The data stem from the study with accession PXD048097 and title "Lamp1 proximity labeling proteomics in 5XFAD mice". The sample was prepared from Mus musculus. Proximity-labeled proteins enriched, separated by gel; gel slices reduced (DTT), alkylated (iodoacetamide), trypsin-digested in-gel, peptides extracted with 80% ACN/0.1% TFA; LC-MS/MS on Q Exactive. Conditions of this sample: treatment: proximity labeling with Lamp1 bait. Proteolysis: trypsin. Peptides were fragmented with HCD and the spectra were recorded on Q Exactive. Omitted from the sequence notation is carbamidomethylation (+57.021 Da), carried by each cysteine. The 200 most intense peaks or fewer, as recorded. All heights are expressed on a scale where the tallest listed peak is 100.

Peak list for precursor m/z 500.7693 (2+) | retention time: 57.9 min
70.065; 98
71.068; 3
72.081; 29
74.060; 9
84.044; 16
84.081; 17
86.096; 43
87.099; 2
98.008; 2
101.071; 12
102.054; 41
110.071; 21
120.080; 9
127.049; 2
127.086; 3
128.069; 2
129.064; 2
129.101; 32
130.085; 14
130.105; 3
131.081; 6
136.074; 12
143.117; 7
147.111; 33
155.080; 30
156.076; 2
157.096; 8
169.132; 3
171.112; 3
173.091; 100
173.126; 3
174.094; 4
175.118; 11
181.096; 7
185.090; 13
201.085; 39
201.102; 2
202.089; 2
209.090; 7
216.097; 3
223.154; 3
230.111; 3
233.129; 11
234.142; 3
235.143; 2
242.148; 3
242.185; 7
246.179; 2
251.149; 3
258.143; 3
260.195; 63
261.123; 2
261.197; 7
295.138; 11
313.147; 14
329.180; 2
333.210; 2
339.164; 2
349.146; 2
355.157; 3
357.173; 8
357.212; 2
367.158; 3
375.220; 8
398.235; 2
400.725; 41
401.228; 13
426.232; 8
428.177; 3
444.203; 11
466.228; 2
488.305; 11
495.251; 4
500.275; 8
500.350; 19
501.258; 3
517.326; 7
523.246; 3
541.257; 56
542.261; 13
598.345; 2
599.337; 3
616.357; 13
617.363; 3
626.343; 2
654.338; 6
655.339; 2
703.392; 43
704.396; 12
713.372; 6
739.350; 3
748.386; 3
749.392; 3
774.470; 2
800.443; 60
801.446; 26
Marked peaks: 147.111 y1 +K, 260.195 y2 +I, 375.220 y3 +D, 488.305 y4 +L, 616.357 y5 +Q, 703.392 y6 +S, 800.443 y7 +P, 400.725 y7++, 201.085 b2 +AE, 129.101 y1-H2O, 130.085 y1-NH3, 242.185 y2-H2O, 357.212 y3-H2O, 598.345 y5-H2O, 599.337 y5-NH3, 367.158 b4-H2O, 173.091 a2, 157.096 internal PS-CO, 185.090 internal PS, 216.097 internal SQ, 242.148 internal QL, 295.138 internal PSQ-H2O, 313.147 internal PSQ, 329.180 internal SQL, 357.173 internal QLD, 426.232 internal PSQL, 444.203 internal SQLD, 541.257 internal PSQLD, 654.338 internal PSQLDI, 70.065 P immonium, 84.044 E-H2O immonium, 84.081 K-NH3 immonium, 86.096 L/I immonium, 101.071 Q immonium, 102.054 E immonium, 71.068 P immonium isotope, 87.099 L/I immonium isotope, 130.105 y1-H2O isotope, 174.094 a2 isotope, 202.089 b2 isotope, 261.197 y2 isotope, 401.228 y7++ isotope, 542.261 internal PSQLD isotope, 617.363 y5 isotope, 655.339 internal PSQLDI isotope, 704.396 y6 isotope, 801.446 y7 isotope
Top hit: AEPSQLDIK, confident
Mods: none | Molecular formula: C43H73N11O16 | Precursor mass error: +0.4 ppm | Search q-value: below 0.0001 | Protein match: Microtubule-associated protein 2 (Map2, P20357) | Position in protein: 1047-1055 | Species: Mus musculus | Measured neutral mass: 999.524 Da